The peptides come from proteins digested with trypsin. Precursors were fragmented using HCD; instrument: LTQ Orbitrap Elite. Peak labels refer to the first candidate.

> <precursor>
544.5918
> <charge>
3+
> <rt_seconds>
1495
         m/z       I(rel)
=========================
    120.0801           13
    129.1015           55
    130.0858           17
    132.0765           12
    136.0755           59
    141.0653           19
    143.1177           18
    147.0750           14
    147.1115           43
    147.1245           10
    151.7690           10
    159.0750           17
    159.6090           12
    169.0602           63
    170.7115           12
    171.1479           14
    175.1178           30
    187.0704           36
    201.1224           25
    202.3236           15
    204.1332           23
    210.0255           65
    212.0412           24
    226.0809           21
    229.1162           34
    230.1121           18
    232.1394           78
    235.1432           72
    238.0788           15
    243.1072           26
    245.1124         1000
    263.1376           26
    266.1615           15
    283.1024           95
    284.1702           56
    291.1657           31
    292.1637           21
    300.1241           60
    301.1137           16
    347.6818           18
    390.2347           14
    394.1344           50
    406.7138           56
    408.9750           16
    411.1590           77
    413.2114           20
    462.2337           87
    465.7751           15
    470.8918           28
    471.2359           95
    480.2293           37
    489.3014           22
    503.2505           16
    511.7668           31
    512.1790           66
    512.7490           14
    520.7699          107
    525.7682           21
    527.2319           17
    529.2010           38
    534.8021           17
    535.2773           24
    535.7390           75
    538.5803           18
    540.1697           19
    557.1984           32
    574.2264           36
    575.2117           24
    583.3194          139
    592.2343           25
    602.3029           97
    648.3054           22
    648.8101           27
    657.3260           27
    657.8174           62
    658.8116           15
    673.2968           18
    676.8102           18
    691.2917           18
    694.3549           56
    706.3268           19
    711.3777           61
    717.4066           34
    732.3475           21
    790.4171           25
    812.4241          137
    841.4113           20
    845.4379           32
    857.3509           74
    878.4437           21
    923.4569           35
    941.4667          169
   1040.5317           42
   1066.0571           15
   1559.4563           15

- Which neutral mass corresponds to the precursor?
  Multiplying (m/z − 1.00728) by 3 gives a neutral mass of 1630.754 Da.

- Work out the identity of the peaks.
  y1-H2O: 129.10
y1-NH3: 130.09
Y immonium: 136.08
y1: 147.11
a2: 159.08
b2-H2O: 169.06
b2: 187.07
internal-VE-CO: 201.12
internal-VE: 229.12
internal-TQ: 230.11
internal-YV-CO: 235.14
internal-NQ: 243.11
internal-YV: 263.14
y2-H2O: 266.16
b3-H2O: 283.10
y2: 284.17
y5 2+: 292.16
b3: 301.11
y6-NH3 2+: 347.68
y7 2+: 406.71
b4-H2O: 411.16
y3: 413.21
y8-H2O 2+: 462.23
y8 2+: 471.24
y9-H2O 2+: 511.77
y9 2+: 520.77
prec-H2O 3+: 538.58
b5-H2O: 574.23
b5-NH3: 575.21
y5: 583.32
b5: 592.23
y10 2+: 602.30
y11-H2O 2+: 657.33
y11-NH3 2+: 657.82
b6-H2O: 673.30
b6: 691.29
y6-NH3: 694.35
y6: 711.38
y7: 812.42
y8-H2O: 923.46
y8: 941.47
y9: 1040.53

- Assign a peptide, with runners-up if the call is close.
  EGNQYVETQGLEHK 0.99

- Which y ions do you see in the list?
  y1, y2, y3, y5, y6, y7, y8, y9 and y10.

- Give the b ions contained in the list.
  b2, b3, b5 and b6.

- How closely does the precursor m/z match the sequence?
  The error is -3.1 ppm relative to the theoretical m/z of 544.5935.

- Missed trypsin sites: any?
  The peptide contains none.